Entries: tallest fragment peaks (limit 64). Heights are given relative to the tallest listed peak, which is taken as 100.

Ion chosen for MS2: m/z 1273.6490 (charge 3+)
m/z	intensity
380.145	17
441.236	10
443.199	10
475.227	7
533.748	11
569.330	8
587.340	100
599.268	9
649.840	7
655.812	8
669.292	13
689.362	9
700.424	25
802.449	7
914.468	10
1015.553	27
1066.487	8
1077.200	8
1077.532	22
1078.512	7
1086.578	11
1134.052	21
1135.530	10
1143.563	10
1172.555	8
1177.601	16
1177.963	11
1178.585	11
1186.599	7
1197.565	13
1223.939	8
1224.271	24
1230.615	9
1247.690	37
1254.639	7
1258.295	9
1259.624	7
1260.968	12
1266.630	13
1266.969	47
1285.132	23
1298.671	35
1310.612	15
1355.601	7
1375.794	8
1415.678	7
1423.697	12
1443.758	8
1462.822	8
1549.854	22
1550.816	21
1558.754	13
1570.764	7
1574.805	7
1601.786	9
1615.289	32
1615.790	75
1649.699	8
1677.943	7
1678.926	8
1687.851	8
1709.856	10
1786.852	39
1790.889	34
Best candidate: NGDRPESPNVMIIFTDGGTHKSSKPYSTVLPTLEK as its M+3 isotope
Est. probability: 90%
Chemical formula: C167H267N45O55S | Backbone bonds with an ion: 15 of 34 | From protein: VWFA domain-containing protein (PMEA_00009234, A0AAU9WQ06) | Neutral mass: 3817.925 Da (M+3 peak)
Matched peaks: 441.236 is internal PTLE; 443.199 is b4; 533.748 is b10++; 569.330 is y5-H2O; 587.340 is y5; 599.268 is b11++; 655.812 is b12++; 669.292 is b6; 700.424 is y6; 1015.553 is y19++; 1066.487 is b10; 1134.052 is b21++; 1247.690 is y11; 1266.630 is precursor-H2O+++; 1266.969 is precursor-NH3+++; 1285.132 is b24++; 1310.612 is b12; 1375.794 is y12; 1423.697 is b13; 1462.822 is y13; 1549.854 is y14; 1558.754 is b29++; 1570.764 is b14; 1615.289 is b30++; 1615.790 is b30++ 13C; 1677.943 is y15; 1786.852 is b16

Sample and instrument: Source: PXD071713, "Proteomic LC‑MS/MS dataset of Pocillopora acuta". Organism of origin: Pocillopora acuta. Recorded for this sample: material: whole larvae (pool of 10); time: planula larva. The proteins underwent trypsin digestion. How were the spectra acquired? On Q Exactive HF, using HCD.